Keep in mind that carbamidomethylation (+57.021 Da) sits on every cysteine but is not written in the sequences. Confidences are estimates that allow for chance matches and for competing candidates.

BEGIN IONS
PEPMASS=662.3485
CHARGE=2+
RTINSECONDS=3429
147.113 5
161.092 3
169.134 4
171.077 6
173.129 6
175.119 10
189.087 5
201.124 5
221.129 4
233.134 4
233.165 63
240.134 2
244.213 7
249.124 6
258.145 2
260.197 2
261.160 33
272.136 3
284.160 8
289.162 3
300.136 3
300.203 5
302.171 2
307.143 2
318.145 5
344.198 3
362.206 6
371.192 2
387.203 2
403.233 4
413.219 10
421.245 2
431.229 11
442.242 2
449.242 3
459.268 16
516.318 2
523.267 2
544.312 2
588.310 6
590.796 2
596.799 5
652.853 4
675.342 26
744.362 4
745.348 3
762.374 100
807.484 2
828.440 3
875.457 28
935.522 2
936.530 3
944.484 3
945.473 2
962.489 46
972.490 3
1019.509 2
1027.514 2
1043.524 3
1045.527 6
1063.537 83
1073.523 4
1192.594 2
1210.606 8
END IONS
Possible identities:
1) LFTSISSEGLNR (secure)
Modifications: none
Matched intensity: 85%
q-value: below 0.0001
Protein match: Protein transport protein SEC23 (EHI_175480, A0A8U0WPJ2)
Taxon: Entamoeba histolytica
Precursor neutral mass: 1322.682 Da
Labelled peaks:
762.374,y7
1063.537,y10
233.165,a2
962.489,y9
261.160,b2
875.457,y8
675.342,y6
459.268,y4
431.229,b4-18
175.119,y1
1210.606,y11
284.160,int TSI-18
588.310,y5
362.206,b3
1045.527,y10-18
173.129,int SI-28
249.124,int FT
171.077,int TS-18
201.124,int SI
189.087,int TS
596.799,y11-18^2+
221.129,int FT-28
744.362,y7-18
344.198,b3-18
745.348,y7-17
944.484,y9-18
289.162,y2
161.092,int TS-28
449.242,b4
272.136,y2-17
302.171,int TSI
523.267,y10-18^2+
544.312,b5-18
442.242,y4-17
421.245,a4
1192.594,y11-18

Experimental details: The material is from Entamoeba histolytica HM-1:IMSS. Experimental condition: strain: HM-1:IMSS; material: trophozoites; genotype: HA-EhRacM overexpression; treatment: DSP crosslinking; medium: BIS medium; extract: anti-HA co-immunoprecipitation eluate. The peptides result from digestion with trypsin. Mass spectrometer: Orbitrap Fusion Lumos.